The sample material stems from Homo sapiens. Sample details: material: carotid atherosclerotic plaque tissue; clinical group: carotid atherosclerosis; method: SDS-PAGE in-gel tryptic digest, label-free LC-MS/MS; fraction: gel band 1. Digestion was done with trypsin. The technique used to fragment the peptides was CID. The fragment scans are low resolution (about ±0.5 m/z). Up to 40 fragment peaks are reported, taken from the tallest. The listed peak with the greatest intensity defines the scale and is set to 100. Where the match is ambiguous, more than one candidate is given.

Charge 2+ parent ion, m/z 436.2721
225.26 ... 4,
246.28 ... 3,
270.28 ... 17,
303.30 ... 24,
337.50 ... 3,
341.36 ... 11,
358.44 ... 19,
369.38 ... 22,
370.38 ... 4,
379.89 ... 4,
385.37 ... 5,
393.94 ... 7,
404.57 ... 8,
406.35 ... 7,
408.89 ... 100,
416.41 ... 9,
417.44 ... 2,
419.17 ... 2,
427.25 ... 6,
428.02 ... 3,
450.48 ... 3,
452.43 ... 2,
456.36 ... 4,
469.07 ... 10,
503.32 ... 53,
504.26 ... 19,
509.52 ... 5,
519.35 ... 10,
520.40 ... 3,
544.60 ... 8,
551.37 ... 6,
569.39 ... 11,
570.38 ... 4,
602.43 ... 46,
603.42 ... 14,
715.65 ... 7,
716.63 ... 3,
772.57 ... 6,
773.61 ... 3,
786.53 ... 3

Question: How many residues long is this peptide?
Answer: The peptide has 9 residues.

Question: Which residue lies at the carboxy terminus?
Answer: Arginine (R).

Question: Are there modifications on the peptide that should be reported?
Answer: No, none to report.

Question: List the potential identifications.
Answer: VGIVSLGAR (confidence 99%)

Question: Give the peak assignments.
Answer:
246.28 → y2
303.30 → y3
416.41 → y4
503.32 → y5
602.43 → y6
715.65 → y7
358.44 → y7^2
772.57 → y8
270.28 → b3
369.38 → b4
456.36 → b5
569.39 → b6
551.37 → b6-H2O
341.36 → a4
370.38 → b4 iso1
417.44 → y4 iso1
504.26 → y5 iso1
570.38 → b6 iso1
603.42 → y6 iso1
716.63 → y7 iso1
773.61 → y8 iso1

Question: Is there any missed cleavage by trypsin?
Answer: Zero missed sites.

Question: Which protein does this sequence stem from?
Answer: Stabilin-1 (STAB1, Q9NY15), residues 2280 to 2288.

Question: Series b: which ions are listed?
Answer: b3, b4, b5 and b6.

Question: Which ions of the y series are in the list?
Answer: y2, y3, y4, y5, y6, y7 and y8.